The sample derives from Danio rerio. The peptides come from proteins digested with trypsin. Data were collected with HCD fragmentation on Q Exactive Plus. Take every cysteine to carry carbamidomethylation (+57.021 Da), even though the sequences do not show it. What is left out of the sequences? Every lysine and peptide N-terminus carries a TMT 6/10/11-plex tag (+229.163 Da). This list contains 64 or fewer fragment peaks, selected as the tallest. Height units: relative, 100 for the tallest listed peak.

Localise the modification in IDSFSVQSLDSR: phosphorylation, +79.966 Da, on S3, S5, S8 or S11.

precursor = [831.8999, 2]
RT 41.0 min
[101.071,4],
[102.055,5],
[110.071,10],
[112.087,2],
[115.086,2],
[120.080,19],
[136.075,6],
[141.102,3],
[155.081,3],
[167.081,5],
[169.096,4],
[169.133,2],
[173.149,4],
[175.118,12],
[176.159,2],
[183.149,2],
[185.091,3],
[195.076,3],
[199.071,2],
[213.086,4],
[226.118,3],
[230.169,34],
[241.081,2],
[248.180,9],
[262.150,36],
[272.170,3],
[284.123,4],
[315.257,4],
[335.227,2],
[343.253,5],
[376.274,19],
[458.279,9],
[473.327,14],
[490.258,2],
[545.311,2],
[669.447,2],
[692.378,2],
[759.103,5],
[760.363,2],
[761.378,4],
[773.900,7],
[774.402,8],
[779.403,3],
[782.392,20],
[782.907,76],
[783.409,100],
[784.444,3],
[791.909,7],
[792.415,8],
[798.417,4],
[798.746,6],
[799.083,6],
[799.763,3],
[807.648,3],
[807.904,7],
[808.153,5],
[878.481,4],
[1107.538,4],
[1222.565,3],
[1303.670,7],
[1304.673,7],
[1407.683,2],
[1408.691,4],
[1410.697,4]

The modification resides on S8; written in full, IDSFSVQS[Phospho]LDSR. Localization to S8 is in line with b_5 at 779.403 and b_6 at 878.481; localization to S5 is not. A modification at S8 accounts for y_2 at 262.150 and y_4 at 490.258, whereas one at S11 does not. S8 accounts for b_4 at 692.378, b_5 at 779.403 and b_6 at 878.481, which S3 cannot do.

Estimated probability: 0.98
Matched peaks: imm Q = 101.071; imm R-NH3 = 112.087; imm F = 120.080; y_1 = 175.118; cleaved tag = 230.169; y_2 = 262.150; a_1 = 315.257; b_1 = 343.253; b_2 = 458.279; y_4 = 490.258; b_3 = 545.311; b_4 = 692.378; b_5 = 779.403; parent-H3PO4++ = 782.907; parent-H3PO4++ 13C = 783.409; b_6 = 878.481; y_10-H3PO4 = 1107.538; y_11-H3PO4 = 1222.565; b_10-H3PO4 = 1303.670; b_10-H3PO4 13C = 1304.673